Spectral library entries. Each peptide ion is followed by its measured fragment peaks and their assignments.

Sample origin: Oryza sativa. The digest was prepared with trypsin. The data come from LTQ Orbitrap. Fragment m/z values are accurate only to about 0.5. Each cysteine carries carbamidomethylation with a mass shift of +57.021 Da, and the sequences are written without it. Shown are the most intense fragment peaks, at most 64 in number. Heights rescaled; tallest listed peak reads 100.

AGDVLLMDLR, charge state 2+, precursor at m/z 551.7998
<pre>
mz 228.16; h 14
mz 288.33; h 26; label y2
mz 343.25; h 21; label b4
mz 403.29; h 15; label y3
mz 410.08; h 13
mz 428.31; h 14; label a5
mz 441.37; h 12
mz 446.49; h 19
mz 452.07; h 27
mz 456.22; h 39; label b5
mz 457.21; h 15; label b5 isotope
mz 505.02; h 16
mz 524.41; h 21
mz 527.90; h 14
mz 533.24; h 21
mz 534.34; h 76; label y4
mz 535.27; h 30; label y4 isotope
mz 542.61; h 21
mz 569.42; h 29; label b6
mz 570.38; h 19
mz 647.39; h 100; label y5
mz 648.75; h 22
mz 677.69; h 33
mz 691.40; h 16
mz 700.42; h 12; label b7
mz 735.22; h 30
mz 760.52; h 54; label y6
mz 761.52; h 19; label y6 isotope
mz 815.23; h 24
</pre>
Reliability: 99%

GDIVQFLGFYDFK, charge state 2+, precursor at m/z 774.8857
<pre>
mz 248.08; h 7
mz 294.16; h 7; label y2
mz 300.04; h 20
mz 315.37; h 7
mz 319.37; h 18
mz 345.30; h 12
mz 363.25; h 9
mz 383.23; h 8
mz 384.18; h 17
mz 385.23; h 9
mz 393.05; h 12
mz 398.31; h 7
mz 409.36; h 22; label y3
mz 411.25; h 12
mz 416.03; h 8
mz 428.99; h 10
mz 434.24; h 19
mz 456.17; h 8
mz 476.04; h 10
mz 482.39; h 14
mz 488.23; h 7
mz 493.96; h 9
mz 499.60; h 8
mz 513.25; h 10; label b5
mz 514.40; h 11
mz 515.16; h 7
mz 527.31; h 11
mz 542.42; h 10
mz 544.28; h 8
mz 545.47; h 22
mz 562.46; h 25
mz 565.23; h 7
mz 572.24; h 24; label y4
mz 582.53; h 10
mz 589.39; h 24
mz 610.18; h 18
mz 611.33; h 14
mz 614.39; h 7
mz 628.45; h 9
mz 629.22; h 9
mz 642.24; h 20; label b6-H2O
mz 643.07; h 10; label b6-H2O isotope
mz 645.22; h 9
mz 658.62; h 13
mz 660.30; h 21; label b6
mz 718.80; h 7
mz 719.46; h 16; label y5
mz 720.44; h 7; label y5 isotope
mz 730.62; h 7
mz 738.37; h 18
mz 739.57; h 9
mz 756.27; h 100; label b7-NH3
mz 757.25; h 38; label b7-NH3 isotope
mz 830.52; h 16; label b8
mz 889.31; h 41; label y7
mz 959.73; h 12
mz 977.43; h 31; label b9
mz 1036.44; h 33; label y8
mz 1037.07; h 7
mz 1140.26; h 35; label b10
mz 1164.29; h 42; label y9
mz 1255.21; h 15
mz 1263.67; h 13; label y10
mz 1402.29; h 18
</pre>
Reliability: 99%